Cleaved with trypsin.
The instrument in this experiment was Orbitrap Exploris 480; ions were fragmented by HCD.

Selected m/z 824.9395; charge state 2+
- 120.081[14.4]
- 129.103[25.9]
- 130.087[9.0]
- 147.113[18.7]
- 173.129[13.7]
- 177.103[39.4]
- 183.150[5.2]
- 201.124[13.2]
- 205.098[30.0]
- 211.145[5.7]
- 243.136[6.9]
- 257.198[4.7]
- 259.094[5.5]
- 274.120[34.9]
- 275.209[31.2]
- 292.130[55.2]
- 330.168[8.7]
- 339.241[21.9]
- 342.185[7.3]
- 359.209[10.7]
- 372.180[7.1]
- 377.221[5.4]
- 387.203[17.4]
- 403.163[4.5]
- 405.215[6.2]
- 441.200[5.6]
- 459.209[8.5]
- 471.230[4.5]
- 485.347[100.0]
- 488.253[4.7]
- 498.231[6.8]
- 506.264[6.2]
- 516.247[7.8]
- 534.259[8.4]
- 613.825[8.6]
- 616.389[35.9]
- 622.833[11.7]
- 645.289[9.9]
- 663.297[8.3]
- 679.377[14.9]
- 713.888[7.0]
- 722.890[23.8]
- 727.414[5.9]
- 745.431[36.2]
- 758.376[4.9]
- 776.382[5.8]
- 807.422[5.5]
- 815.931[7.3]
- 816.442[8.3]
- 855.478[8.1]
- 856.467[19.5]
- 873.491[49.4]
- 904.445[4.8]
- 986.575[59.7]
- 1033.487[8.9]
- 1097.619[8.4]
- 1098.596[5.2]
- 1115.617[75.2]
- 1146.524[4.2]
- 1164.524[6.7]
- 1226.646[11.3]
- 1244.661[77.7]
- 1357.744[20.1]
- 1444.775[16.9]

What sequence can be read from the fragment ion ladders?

In neutral form, the 2+ precursor at m/z 824.9395 has a mass of 1647.864 Da.

y series, read from the C-terminus, beginning at water plus a proton (19.018):
y1 147.113: +128.095 = K
y2 275.209: +128.096 = K
y4 485.347: +210.138 = a gap (could be L/I + P, in either order)
y5 616.389: +131.042 = M
y6 745.431: +129.042 = E
y7 873.491: +128.060 = Q
y8 986.575: +113.084 = L/I
y9 1115.617: +129.042 = E
y10 1244.661: +129.044 = E
y11 1357.744: +113.083 = L/I
y12 1444.775: +87.031 = S
Final y -> MH+: 204.10 = a gap (could be F + G, in either order)

Reading from the N-terminal end, the b series starts at a proton (1.007):
b2 205.098: +204.091 = a gap (could be F + G, in either order)
b3 292.130: +87.032 = S
b4 405.215: +113.085 = L/I
b5 534.259: +129.044 = E
b6 663.297: +129.038 = E
b7 776.382: +113.085 = L/I
b8 904.445: +128.063 = Q
b9 1033.487: +129.042 = E
b10 1164.524: +131.037 = M

Sequence with mass gaps: [gap 204.091]SLEELQEM[gap 210.138]KK. Any L could be I.

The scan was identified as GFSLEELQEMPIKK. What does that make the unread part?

- GF: calculated 204.090, observed 204.091
- PI: calculated 210.137, observed 210.138
Calculated mass 1647.854 Da; observed 1647.864 Da.

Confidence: 0.99
Explained peaks:
m/z 120.08: immonium F
m/z 129.10: y1-H2O
m/z 130.09: y1-NH3
m/z 147.11: y1
m/z 173.13: internal SL-CO
m/z 177.10: a2
m/z 183.15: internal PI-CO
m/z 201.12: internal SL
m/z 205.10: b2
m/z 211.15: internal PI
m/z 243.14: internal LE
m/z 257.20: y2-H2O
m/z 259.09: internal EE
m/z 274.12: b3-H2O
m/z 275.21: y2
m/z 292.13: b3
m/z 330.17: internal SLE
m/z 339.24: internal PIK
m/z 342.19: internal MPI
m/z 372.18: internal LEE
m/z 377.22: a4
m/z 387.20: b4-H2O
m/z 405.22: b4
m/z 459.21: internal SLEE
m/z 471.23: internal EMPI
m/z 485.35: y4
m/z 506.26: a5
m/z 516.25: b5-H2O
m/z 534.26: b5
m/z 613.83: y10-H2O 2+
m/z 616.39: y5
m/z 622.83: y10 2+
m/z 645.29: b6-H2O
m/z 663.30: b6
m/z 679.38: y11 2+
m/z 713.89: y12-H2O 2+
m/z 722.89: y12 2+
m/z 727.41: y6-H2O
m/z 745.43: y6
m/z 758.38: b7-H2O
m/z 776.38: b7
m/z 815.93: prec-H2O 2+
m/z 855.48: y7-H2O
m/z 856.47: y7-NH3
m/z 873.49: y7
m/z 904.45: b8
m/z 986.58: y8
m/z 1033.49: b9
m/z 1098.60: y9-NH3
m/z 1115.62: y9
m/z 1146.52: b10-H2O
m/z 1164.52: b10
m/z 1226.65: y10-H2O
m/z 1244.66: y10
m/z 1357.74: y11
m/z 1444.78: y12